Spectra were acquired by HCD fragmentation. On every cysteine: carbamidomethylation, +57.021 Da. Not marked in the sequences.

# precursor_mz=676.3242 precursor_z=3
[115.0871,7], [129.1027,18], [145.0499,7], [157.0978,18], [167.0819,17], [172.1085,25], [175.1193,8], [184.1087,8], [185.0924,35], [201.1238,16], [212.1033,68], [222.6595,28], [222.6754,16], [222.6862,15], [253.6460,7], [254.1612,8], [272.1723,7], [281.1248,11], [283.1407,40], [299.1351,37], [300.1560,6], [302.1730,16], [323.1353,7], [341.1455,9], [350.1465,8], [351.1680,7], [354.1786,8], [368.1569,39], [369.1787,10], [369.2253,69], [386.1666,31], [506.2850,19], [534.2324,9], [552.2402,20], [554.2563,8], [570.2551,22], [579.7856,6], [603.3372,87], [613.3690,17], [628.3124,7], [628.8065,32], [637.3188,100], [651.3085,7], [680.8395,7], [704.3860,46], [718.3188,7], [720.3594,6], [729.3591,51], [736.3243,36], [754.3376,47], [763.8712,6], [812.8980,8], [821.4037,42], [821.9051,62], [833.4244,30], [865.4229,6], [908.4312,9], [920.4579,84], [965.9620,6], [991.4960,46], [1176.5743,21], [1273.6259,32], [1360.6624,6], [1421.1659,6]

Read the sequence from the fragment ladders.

The precursor appears at m/z 676.3242 with charge 3+; its neutral mass is 2025.951 Da.

Start at 19.018 (water plus a proton) and follow the y series from the C-terminus:
y2 272.1723: +253.1545 = a gap consistent with P + R
y3 369.2253: +97.0530 = P
y4 506.2850: +137.0597 = H
y5 603.3372: +97.0522 = P
y6 704.3860: +101.0488 = T
y7 833.4244: +129.0384 = E
y8 920.4579: +87.0335 = S
y9 991.4960: +71.0381 = A
y11 1176.5743: +185.0783 = a gap consistent with A + N, or G + Q
y12 1273.6259: +97.0516 = P
y13 1360.6624: +87.0365 = S
Step from the final y ion to the whole peptide (MH+): 666.30 = an unassigned stretch

b-ion ladder, read starting at the N-terminus, from a single proton (1.007):
b2 212.1033: +211.0960 = a gap consistent with N + P
b3 299.1351: +87.0318 = S
b4 386.1666: +87.0315 = S
b6 570.2551: +184.0885 = a gap consistent with P + S
b8 754.3376: +184.0825 = a gap consistent with P + S

Between the cleavages of b 570.2551 and y 1360.6624, by the precursor mass: 97.05 = P

Reading, N- to C-terminus: <211.0960>SS<184.0885>PSP<185.0783>ASETPHP<253.1545> (unresolved stretches are given as masses).

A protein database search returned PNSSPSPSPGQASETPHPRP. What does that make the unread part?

The gap of 211.0960 is PN, calculated 211.096.
The gap of 184.0885 is PS, calculated 184.085.
The gap of 185.0783 is GQ, calculated 185.080.
The gap of 253.1545 is RP, calculated 253.154.
Peptide mass: 2025.950 Da (calculated).

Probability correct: 99%
Ion assignments:
637.3188	y(12)²⁺
603.3372	y(5)
920.4579	y(8)
369.2253	y(3)
212.1033	b(2)
821.9051	y(16)²⁺ M+1
729.3591	y(14)²⁺
754.3376	b(8)
704.3860	y(6)
991.4960	y(9)
821.4037	y(16)²⁺
283.1407	internal-PGQ
368.1569	b(4)-H2O
299.1351	b(3)
736.3243	b(8)-H2O
185.0924	internal-SP
1273.6259	y(12)
628.8065	y(12)-NH3²⁺
386.1666	b(4)
833.4244	y(7)
570.2551	b(6)
1176.5743	y(11)
552.2402	b(6)-H2O
506.2850	y(4)
157.0978	internal-SP-CO
167.0819	internal-SP-H2O
302.1730	y(5)²⁺
281.1248	b(3)-H2O
369.1787	internal-SPSP
908.4312	y(18)²⁺
354.1786	internal-PGQA
812.8980	y(16)-NH3²⁺
254.1612	y(2)-H2O
184.1087	a(2)
272.1723	y(2)
253.6460	y(4)²⁺
680.8395	y(13)²⁺
628.3124	y(12)-H2O²⁺
720.3594	y(14)-H2O²⁺
763.8712	y(15)-H2O²⁺
579.7856	y(11)-H2O²⁺
1360.6624	y(13)